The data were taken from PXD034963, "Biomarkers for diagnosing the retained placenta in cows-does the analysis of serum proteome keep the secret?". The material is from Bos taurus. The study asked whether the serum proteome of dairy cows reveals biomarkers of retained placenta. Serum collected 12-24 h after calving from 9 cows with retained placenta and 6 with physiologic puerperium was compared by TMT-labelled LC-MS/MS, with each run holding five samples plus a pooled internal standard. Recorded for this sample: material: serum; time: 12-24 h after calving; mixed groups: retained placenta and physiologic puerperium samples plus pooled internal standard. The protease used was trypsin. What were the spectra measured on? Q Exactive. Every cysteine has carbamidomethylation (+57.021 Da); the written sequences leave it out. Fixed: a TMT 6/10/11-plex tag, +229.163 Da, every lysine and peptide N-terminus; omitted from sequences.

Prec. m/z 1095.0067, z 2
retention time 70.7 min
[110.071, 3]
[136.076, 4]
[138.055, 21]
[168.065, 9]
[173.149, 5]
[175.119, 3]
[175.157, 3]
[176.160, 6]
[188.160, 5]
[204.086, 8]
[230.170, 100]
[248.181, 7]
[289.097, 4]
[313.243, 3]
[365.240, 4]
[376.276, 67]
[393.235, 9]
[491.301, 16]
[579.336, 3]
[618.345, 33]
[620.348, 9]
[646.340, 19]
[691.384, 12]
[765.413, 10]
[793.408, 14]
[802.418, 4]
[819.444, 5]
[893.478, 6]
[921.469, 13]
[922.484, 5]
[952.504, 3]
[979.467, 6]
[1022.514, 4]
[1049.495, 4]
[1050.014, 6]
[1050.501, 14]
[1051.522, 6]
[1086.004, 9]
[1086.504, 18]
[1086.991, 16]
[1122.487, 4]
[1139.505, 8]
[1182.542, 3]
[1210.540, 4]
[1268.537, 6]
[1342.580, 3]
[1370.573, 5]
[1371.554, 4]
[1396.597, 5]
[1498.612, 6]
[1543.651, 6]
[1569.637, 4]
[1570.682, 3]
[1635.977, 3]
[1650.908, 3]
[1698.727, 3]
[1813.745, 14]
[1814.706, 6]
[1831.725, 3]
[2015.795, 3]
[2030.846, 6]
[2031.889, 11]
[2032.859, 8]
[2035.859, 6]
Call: YN(-nh3)GVFQECCQAEDK, probability 70%
Observed mass: 2187.999 Da
Marked peaks:
y1: 376.276
y2: 491.301
y3: 620.348
y4: 691.384
y5: 819.444
y6: 979.467
y7: 1139.505
y8: 1268.537
y9: 1396.597
y10: 1543.651
b1: 393.235
b4: 646.340
b5: 793.408
b6: 921.469
b7: 1050.501
b8: 1210.540
b9: 1370.573
b10: 1498.612
b11: 1569.637
b12: 1698.727
b13: 1813.745
y5-NH3: 802.418
y7-NH3: 1122.487
a1: 365.240
a4: 618.345
a5: 765.413
a6: 893.478
a7: 1022.514
a8: 1182.542
a9: 1342.580
p-H2O(2+): 1086.004
p-NH3(2+): 1086.504
int. CQ: 289.097
imm(Y): 136.076
cleaved tag: 230.170